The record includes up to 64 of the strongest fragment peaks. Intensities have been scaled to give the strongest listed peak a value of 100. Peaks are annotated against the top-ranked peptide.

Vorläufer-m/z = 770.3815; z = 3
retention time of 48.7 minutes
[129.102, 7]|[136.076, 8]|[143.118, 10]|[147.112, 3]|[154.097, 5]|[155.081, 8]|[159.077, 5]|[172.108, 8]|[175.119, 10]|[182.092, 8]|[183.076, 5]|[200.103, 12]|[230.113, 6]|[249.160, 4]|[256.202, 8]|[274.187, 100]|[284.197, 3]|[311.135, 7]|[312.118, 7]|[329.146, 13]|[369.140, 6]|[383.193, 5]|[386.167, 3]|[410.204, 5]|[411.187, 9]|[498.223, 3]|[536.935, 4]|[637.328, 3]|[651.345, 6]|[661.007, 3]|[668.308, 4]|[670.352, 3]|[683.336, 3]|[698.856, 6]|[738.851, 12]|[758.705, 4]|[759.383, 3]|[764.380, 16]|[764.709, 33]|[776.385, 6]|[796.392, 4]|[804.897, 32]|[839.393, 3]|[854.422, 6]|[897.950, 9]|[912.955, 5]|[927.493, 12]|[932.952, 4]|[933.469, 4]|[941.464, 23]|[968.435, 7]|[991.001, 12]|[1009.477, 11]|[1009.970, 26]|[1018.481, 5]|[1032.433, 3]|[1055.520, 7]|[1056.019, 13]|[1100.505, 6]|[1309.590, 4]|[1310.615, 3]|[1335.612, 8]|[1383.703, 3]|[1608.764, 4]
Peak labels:
| m/z | ion |
|---|---|
| 172.11 | a2 |
| 175.12 | y1 |
| 182.09 | b2-H2O |
| 183.08 | b2-NH3 |
| 200.10 | b2 |
| 274.19 | y2 |
| 311.14 | b3-H2O |
| 312.12 | b3-NH3 |
| 329.15 | b3 |
| 410.20 | b4-H2O |
| 411.19 | b4-NH3 |
| 498.22 | b5-NH3 |
| 683.34 | b7-H2O |
| 698.86 | y11^2 |
| 764.38 | precursor-H2O^3 |
| 764.71 | precursor-NH3^3 |
| 796.39 | y13-NH3^2 |
| 804.90 | y13^2 |
| 897.95 | y15^2 |
| 932.95 | y16-NH3^2 |
| 941.46 | y16^2 |
| 991.00 | y17^2 |
| 1009.48 | b18-H2O^2 |
| 1009.97 | b18-NH3^2 |
| 1018.48 | b18^2 |
| 1055.52 | y18^2 |
| 1056.02 | y18^2 iso1 |
ID: QAEVSSVPDH(cam)LTSC(cam)VRPDVR 0.30

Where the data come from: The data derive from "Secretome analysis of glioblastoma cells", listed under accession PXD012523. Sample from Homo sapiens. Recorded for this sample: strain: LN308 glioblastoma cell line; material: conditioned medium (secretome); medium: serum-free DMEM; extract: ethanol-precipitated proteins, tryptic digest. The proteins were cleaved with trypsin. The instrument in this experiment was Q Exactive; ions were fragmented by HCD.